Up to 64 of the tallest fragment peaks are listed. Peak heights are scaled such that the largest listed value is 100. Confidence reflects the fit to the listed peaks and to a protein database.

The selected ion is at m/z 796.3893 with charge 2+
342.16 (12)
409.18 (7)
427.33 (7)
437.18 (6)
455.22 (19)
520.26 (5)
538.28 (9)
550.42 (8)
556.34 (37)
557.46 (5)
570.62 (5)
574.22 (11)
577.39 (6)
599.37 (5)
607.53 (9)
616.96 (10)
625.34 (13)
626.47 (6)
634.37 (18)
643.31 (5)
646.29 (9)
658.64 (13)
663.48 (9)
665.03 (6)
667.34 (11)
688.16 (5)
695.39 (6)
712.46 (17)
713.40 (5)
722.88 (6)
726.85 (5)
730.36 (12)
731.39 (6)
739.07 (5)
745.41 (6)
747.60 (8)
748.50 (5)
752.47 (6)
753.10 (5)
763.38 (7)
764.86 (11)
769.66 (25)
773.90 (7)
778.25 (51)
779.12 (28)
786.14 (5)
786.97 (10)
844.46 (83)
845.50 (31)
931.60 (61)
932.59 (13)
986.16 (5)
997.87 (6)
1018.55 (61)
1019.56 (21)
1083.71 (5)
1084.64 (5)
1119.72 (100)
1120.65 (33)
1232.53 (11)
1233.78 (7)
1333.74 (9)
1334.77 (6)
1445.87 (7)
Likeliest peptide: EETITSSPLGSDLDK (99%)
Explained intensity: 59%
Cleavages seen: 9 of 14
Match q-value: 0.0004
Taxon: Butyrivibrio fibrisolvens
Peak assignments: 342.16 is b3-H2O | 455.22 is b4-H2O | 556.34 is b5-H2O | 557.46 is b5-H2O iso1 | 574.22 is b5 | 577.39 is y5 | 616.96 is y12²⁺ | 634.37 is y6 | 643.31 is b6-H2O | 658.64 is y13-H2O²⁺ | 667.34 is y13²⁺ | 730.36 is b7-H2O or y7-NH3 | 747.60 is y7 | 844.46 is y8 | 931.60 is y9 | 932.59 is y9 iso1 | 1018.55 is y10 | 1019.56 is y10 iso1 | 1084.64 is b11-H2O | 1119.72 is y11 | 1120.65 is y11 iso1 | 1232.53 is y12 | 1333.74 is y13 | 1334.77 is y13 iso1

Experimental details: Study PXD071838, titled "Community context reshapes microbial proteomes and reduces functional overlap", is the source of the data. Digest: trypsin. The method of fragmentation was CID. The fragment scans are low resolution (about ±0.5 m/z).